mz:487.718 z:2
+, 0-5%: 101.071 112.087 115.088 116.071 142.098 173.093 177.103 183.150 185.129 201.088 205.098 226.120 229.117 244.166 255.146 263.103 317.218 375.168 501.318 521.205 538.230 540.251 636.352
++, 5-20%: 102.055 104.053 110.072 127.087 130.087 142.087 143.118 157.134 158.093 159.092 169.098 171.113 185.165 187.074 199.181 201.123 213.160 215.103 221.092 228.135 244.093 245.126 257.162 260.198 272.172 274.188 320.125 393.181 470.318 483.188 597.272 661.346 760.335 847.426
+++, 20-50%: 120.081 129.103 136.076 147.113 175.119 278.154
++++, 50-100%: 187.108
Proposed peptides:
* DVYGFDMK [99%]
PTMs: none | Elemental formula: C44H63N9O14S | Theoretical neutral mass: 973.4215 Da | Source protein: type I protein arginine methyltransferase (prm-3, Q1K5I1) | Residues: 406-413 | Taxon: Neurospora crassa | Precursor neutral mass: 973.421 Da | Order not fixed by the main ion series: D1-V2
Assigned peaks:
Imm-M: 104.053
Imm-F: 120.081
y1-H2O: 129.103
y1-NH3: 130.087
Imm-Y: 136.076
y1: 147.113
internal GF-CO: 177.103
a2: 187.108
internal GF: 205.098
b2: 215.103
internal YG: 221.092
internal FD: 263.103
y2: 278.154
internal GFD: 320.125
y3-H2O: 375.168
y3: 393.181
internal YGFD: 483.188
y4: 540.251
y5: 597.272
y6: 760.335

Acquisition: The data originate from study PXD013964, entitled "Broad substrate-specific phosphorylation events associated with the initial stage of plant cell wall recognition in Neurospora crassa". Derived from Neurospora crassa. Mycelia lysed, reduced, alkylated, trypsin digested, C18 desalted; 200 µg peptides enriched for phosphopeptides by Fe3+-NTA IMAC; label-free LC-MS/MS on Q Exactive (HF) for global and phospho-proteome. Sample conditions: strain: FGSC 2489; genotype: wild type; medium: Vogel's salts, pre-grown on 2% sucrose; treatment: D-xylose; dose: 2 mM; time: 2 minute. Peptides were generated by digestion with trypsin.